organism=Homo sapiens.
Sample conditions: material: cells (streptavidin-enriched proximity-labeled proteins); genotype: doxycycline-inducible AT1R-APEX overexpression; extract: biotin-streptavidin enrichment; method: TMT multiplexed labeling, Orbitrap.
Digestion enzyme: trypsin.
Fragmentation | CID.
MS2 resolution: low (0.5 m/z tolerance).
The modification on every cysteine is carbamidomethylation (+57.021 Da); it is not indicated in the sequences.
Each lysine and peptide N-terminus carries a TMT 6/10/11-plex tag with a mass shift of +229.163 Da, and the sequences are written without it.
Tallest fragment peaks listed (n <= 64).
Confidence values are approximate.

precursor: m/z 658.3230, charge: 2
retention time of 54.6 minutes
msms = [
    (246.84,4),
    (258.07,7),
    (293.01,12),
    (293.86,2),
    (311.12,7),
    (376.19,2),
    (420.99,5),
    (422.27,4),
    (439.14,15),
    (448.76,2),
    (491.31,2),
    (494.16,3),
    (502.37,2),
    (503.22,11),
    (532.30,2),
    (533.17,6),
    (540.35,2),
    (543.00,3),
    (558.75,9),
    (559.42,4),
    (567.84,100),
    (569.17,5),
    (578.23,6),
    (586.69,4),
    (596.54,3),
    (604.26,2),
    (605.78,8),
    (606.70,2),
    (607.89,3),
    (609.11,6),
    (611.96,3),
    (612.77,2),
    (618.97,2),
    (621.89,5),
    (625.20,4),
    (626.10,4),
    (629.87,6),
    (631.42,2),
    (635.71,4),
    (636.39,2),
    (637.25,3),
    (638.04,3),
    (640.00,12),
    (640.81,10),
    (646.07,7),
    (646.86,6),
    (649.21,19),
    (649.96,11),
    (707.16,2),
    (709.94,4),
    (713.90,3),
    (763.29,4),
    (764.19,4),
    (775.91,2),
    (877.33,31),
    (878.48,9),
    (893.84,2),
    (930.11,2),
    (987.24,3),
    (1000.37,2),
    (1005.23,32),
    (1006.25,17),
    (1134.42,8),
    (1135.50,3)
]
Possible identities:
#1 NFDTGLQEY, probability 99%
Chemical formula: C56[13C]4H87N12[15N]O20
Calculated monoisotopic mass: 1314.6295 Da
Precursor mass error: +1.5 ppm
Explained intensity: 37%
Cleavages seen: 6 of 8
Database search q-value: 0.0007
Source protein: Occludin (OCLN, Q16625)
Protein positions: 435-443
Species: Homo sapiens
Order taken from the database: N1-F2, D3-T4
Peaks accounted for: 311.12 (y2) | 439.14 (y3) | 609.11 (y5) | 491.31 (b2) | 707.16 (b4) | 764.19 (b5) | 877.33 (b6) | 1005.23 (b7) | 1134.42 (b8) | 293.01 (y2-H2O) | 420.99 (y3-H2O) | 578.23 (a3) | 649.21 (precursor-H2O(2+)) | 878.48 (b6+i) | 1006.25 (b7+i) | 1135.50 (b8+i)